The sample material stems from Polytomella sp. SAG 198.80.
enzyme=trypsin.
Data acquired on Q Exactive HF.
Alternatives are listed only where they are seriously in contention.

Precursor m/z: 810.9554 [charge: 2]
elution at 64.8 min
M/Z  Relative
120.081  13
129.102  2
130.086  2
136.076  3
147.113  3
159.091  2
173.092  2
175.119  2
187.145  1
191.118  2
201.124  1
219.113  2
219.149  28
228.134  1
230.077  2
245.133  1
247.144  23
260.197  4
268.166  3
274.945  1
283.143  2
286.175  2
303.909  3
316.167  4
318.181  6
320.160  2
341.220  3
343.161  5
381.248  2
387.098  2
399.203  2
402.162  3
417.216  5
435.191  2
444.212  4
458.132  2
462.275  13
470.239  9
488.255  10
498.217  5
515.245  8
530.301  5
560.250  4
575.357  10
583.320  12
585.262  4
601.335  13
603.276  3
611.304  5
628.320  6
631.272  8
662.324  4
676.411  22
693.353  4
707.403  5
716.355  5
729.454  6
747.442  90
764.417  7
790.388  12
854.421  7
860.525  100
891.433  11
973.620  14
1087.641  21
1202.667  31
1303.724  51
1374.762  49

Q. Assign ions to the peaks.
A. imm F at 120.08, y(1)-H2O at 129.10, y(1)-NH3 at 130.09, y(1) at 147.11, int(AT) at 173.09, int(FA-CO) at 191.12, int(FA) at 219.11, a(2) at 219.15, int(NL) at 228.13, int(DN) at 230.08, int(LM) at 245.13, b(2) at 247.14, y(2) at 260.20, int(IAT-H2O) at 268.17, int(IAT) at 286.18, int(LMA) at 316.17, b(3) at 318.18, int(FAT) at 320.16, int(NLI) at 341.22, int(DNL) at 343.16, int(ATDN) at 402.16, int(ATLM) at 417.22, y(4) at 462.28, y(5) at 575.36, b(6)-NH3 at 631.27, y(6) at 676.41, y(7) at 747.44, y(8) at 860.53, y(9) at 973.62, y(10) at 1087.64, y(12) at 1303.72, y(13) at 1374.76

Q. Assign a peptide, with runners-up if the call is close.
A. VFATDNLIATLMAIK (prob. 0.99)